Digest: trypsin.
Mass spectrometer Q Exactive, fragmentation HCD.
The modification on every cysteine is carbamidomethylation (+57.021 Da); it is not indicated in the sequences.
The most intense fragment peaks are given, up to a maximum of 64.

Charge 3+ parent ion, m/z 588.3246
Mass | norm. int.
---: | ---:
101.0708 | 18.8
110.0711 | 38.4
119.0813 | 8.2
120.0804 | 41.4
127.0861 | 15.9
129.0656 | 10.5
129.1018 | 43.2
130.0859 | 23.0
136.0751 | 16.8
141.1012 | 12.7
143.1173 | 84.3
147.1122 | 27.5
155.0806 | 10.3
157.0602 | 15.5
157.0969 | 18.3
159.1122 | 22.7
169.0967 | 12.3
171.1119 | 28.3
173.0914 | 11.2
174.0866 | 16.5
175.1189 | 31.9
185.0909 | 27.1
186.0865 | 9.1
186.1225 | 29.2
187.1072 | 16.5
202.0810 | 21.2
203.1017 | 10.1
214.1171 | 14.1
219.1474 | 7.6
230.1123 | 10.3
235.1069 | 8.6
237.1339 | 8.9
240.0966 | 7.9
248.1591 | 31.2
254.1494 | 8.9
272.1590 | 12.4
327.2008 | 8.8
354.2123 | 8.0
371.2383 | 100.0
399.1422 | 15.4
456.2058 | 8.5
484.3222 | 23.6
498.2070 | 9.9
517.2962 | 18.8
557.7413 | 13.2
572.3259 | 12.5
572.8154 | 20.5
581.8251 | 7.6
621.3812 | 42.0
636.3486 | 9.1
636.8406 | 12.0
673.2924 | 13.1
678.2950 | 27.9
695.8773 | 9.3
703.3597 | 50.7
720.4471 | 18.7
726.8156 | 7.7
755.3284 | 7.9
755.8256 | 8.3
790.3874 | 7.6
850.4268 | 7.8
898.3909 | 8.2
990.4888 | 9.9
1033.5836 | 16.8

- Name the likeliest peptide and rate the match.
  GLTTTQQGQQVHIPVR
Match confidence: almost certain

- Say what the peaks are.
  101.0708,imm(Q)
110.0711,imm(H)
143.1173,a2
171.1119,b2
175.1189,y1
185.0909,int(TT-H2O)
186.0865,int(QG)
186.1225,y3++
203.1017,int(TT)
230.1123,int(TQ)
237.1339,int(VH)
254.1494,b3-H2O
272.1590,b3
354.2123,y3-NH3
371.2383,y3
484.3222,y4
517.2962,y9++
572.8154,y10-NH3++
621.3812,y5
636.8406,y11-NH3++
695.8773,y12++
720.4471,y6
1033.5836,y9

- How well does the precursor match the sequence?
  theoretical_mz=588.3235; error=+1.9 ppm.